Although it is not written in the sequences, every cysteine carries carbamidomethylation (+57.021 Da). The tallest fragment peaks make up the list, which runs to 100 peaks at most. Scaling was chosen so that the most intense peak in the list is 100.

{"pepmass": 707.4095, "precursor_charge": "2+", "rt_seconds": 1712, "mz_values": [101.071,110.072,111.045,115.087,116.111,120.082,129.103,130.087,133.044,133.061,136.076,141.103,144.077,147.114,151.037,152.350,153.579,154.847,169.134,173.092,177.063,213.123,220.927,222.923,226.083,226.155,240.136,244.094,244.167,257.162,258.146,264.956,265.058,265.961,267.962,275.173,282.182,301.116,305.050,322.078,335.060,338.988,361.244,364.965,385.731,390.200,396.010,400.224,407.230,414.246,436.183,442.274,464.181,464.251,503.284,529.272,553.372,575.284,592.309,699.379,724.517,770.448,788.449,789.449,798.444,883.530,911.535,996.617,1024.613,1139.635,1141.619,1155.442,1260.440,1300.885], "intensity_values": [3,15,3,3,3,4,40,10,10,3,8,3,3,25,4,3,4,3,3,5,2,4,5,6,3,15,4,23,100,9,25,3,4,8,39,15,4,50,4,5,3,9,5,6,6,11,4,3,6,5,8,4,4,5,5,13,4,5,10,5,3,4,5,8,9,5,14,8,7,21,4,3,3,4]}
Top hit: RKEDGIVLIDQK (confidence 99%)
Mods: none
Chemical formula: C61H108N18O20
Mass error: +4.0 ppm
Explained intensity: 32%
Protein's organism: Kuenenia stuttgartiensis
Measured neutral mass: 1412.804 Da
Stretches of unproven order: R1-E3, G5-I6
Fragment annotation:
ion	m/z
Q immonium	101.071
y_1-H2O	129.103
y_1-NH3	130.087
y_1	147.114
y_2-H2O	257.162
y_2-NH3	258.146
y_2	275.173
y_3	390.200
b_3	414.246
y_4	503.284
b_4	529.272
b_6	699.379
a_7	770.448
b_7	798.444
b_8	911.535
a_9	996.617
b_9	1024.613
b_10	1139.635

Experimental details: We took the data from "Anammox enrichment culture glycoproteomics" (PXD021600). Organisms in this study: Candidatus Kuenenia stuttgartensis and Candidatus Brocadia sapporoensis. The proteins were cleaved with trypsin. Acquisition details: instrument Q Exactive, fragmentation HCD.